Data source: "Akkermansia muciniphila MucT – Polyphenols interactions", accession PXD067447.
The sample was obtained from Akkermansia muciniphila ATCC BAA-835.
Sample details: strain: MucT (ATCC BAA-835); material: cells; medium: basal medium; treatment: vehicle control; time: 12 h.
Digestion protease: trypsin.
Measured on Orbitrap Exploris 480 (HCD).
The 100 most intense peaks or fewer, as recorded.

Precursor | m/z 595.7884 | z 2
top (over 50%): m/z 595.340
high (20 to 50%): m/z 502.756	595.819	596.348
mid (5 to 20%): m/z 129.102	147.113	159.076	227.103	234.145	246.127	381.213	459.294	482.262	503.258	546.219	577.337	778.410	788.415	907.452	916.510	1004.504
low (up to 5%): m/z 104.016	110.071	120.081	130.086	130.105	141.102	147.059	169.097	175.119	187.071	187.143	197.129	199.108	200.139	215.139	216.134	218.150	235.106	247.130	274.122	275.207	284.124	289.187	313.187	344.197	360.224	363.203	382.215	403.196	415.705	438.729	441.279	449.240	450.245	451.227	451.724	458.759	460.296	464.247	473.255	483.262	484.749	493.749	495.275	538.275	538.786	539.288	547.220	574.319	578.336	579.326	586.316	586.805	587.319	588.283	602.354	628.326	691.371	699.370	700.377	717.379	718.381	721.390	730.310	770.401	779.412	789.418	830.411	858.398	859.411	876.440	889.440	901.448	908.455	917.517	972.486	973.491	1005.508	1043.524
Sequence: DAPEGFDPSKK
Confidence: confident, 99%
Modifications: none
Theoretical neutral mass: 1189.5615 Da
Bond coverage: 9 of 10
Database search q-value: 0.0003
Protein match: Outer membrane chaperone Skp (OmpH) (Amuc_0405, B2UND1)
Position in protein: 187-197
Observed mass: 1189.562 Da
Residues the ladder does not order: P8-S9
Assignments:
502.756	y9++
459.294	y4
129.102	y1-H2O
503.258	y9++ iso1
778.410	y7
546.219	int PEGFD
907.452	y8
147.113	y1
1004.504	y9
159.076	a2
779.412	y7 iso1
120.081	Imm-F
1005.508	y9 iso1
130.086	y1-NH3
908.455	y8 iso1
313.187	int PSK
460.296	y4 iso1
187.071	b2
547.220	int PEGFD iso1
284.124	b3
493.749	y9-H2O++
721.390	y6
889.440	y8-H2O
574.319	y5
538.275	y10++
441.279	y4-H2O
130.105	y1-H2O iso1
275.207	y2